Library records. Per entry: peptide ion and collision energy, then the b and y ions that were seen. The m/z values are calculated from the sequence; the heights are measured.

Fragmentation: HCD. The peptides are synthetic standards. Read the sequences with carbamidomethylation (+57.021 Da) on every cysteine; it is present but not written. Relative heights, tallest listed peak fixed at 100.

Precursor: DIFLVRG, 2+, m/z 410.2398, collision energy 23
591.36, 100 = y5
444.29, 20 = y4
376.19, 6 = b3
331.21, 11 = y3
296.18, 11 = y5 2+
232.14, 2 = y2
229.12, 22 = b2

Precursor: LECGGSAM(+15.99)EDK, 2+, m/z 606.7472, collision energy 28
1099.40, 8 = y10
970.36, 100 = y9
810.33, 54 = y8
753.31, 18 = y7
696.29, 9 = y6
609.25, 8 = y5
550.21, 9 = y10 2+
538.22, 6 = y4
485.68, 97 = y9 2+
460.19, 1 = b4
403.16, 19 = b3
391.18, 5 = y3
262.14, 6 = y2
243.13, 54 = b2
147.11, 8 = y1

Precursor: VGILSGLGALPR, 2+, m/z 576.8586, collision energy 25
1053.64, 5 = y11
996.62, 2 = y10
883.54, 47 = y9
881.55, 5 = b10
770.45, 100 = y8
768.46, 5 = b9
697.42, 2 = b8
683.42, 53 = y7
640.40, 9 = b7
626.40, 14 = y6
527.32, 12 = b6
513.31, 50 = y5
498.81, 8 = y10 2+
470.30, 9 = b5
456.29, 8 = y4
442.27, 10 = y9 2+
385.26, 11 = y3
383.27, 17 = b4
272.17, 21 = y2
270.18, 53 = b3
175.12, 1 = y1
157.10, 3 = b2

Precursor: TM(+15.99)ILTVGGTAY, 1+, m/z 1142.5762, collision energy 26
961.50, 42 = b10
894.49, 21 = y9
890.47, 50 = b9
789.42, 21 = b8
781.41, 26 = y8
732.40, 37 = b7
675.37, 100 = b6
668.33, 76 = y7
576.31, 82 = b5
567.28, 50 = y6
475.26, 84 = b4
468.21, 16 = y5
362.17, 100 = b3
249.09, 42 = b2

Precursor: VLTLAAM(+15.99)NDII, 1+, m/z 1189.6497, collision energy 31
945.47, 98 = b9
876.45, 12 = y8
830.44, 12 = b8
716.40, 33 = b7
692.33, 14 = y6
621.29, 15 = y5
569.37, 87 = b6
498.33, 83 = b5
427.29, 28 = b4
314.21, 100 = b3
245.19, 11 = y2
213.16, 42 = b2